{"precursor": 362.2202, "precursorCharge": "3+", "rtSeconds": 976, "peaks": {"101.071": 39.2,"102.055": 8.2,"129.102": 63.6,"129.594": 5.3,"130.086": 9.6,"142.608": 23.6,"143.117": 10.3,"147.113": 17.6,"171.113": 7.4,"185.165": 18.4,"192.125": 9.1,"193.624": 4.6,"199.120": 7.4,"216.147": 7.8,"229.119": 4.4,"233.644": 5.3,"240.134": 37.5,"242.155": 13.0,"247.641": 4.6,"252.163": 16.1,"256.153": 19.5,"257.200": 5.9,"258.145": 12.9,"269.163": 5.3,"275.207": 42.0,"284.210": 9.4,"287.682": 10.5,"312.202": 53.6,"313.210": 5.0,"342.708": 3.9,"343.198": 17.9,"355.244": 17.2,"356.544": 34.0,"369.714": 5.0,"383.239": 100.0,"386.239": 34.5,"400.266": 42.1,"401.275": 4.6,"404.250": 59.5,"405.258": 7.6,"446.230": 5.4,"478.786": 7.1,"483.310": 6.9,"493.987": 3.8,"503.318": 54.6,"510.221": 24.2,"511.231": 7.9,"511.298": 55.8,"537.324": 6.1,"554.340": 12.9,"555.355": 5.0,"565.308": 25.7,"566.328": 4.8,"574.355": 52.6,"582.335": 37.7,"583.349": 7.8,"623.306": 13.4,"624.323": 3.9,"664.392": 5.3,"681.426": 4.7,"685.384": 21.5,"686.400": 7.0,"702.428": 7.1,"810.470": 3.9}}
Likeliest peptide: [Acetyl]-RIAQAVEKK
Reliability: 0.99
Molecular formula: C47H85N15O14
Theoretical neutral mass: 1083.6400 Da
Precursor error: -1.2 ppm
Measured neutral mass: 1083.639 Da
Stretches of unproven order: none
Peak annotations: {"immonium Q": 101.071, "immonium E": 102.055, "y1-H2O": 129.102, "y2-NH3++": 129.594, "y1-NH3": 130.086, "int AV-CO": 143.117, "y1": 147.113, "int AV": 171.113, "b3++": 192.125, "y3-H2O++": 193.624, "b1": 199.120, "int VE": 229.119, "int EK-H2O": 240.134, "b4-NH3++": 247.641, "y4++": 252.163, "b4++": 256.153, "int EK": 258.145, "y2": 275.207, "a2": 284.210, "y5++": 287.682, "b2": 312.202, "y6-H2O++": 342.708, "y6-NH3++": 343.198, "a3": 355.244, "prec-NH3+++": 356.544, "b3": 383.239, "y3-H2O": 386.239, "y3": 404.250, "y4": 503.318, "b4": 511.298, "a5": 554.340, "b5-NH3": 565.308, "y5": 574.355, "b5": 582.335, "y6-NH3": 685.384}

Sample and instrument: The sample derives from Homo sapiens. The peptides result from digestion with trypsin. Fragmentation was carried out by HCD.